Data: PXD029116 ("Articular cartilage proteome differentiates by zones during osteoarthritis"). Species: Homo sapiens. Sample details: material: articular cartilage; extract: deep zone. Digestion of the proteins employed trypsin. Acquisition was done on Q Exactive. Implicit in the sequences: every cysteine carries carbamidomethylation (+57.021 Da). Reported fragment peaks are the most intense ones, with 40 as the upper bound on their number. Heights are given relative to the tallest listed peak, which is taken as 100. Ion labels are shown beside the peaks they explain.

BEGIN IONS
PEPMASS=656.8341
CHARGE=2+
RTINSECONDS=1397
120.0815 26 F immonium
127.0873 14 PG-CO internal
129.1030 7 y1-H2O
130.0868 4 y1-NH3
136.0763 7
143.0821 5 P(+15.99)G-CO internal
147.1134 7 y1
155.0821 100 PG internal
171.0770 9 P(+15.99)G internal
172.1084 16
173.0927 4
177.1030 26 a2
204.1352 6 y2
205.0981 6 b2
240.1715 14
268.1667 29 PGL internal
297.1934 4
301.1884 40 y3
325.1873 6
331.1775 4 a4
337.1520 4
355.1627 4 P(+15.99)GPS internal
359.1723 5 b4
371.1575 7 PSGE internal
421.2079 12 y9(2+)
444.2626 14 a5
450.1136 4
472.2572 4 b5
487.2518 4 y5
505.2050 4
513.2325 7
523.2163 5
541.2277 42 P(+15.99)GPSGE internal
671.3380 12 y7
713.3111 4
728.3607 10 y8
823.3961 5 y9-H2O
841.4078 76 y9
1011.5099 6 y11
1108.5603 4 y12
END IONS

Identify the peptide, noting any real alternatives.
1. GFPGLP(+15.99)GPSGEPGK (90%)

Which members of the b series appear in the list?
b2, b4 and b5.

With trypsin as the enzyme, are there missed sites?
It has none.

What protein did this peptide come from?
Collagen alpha-1(II) chain (COL2A1, P02458), residues 993 to 1006 (other genes whose proteins hold it: 1).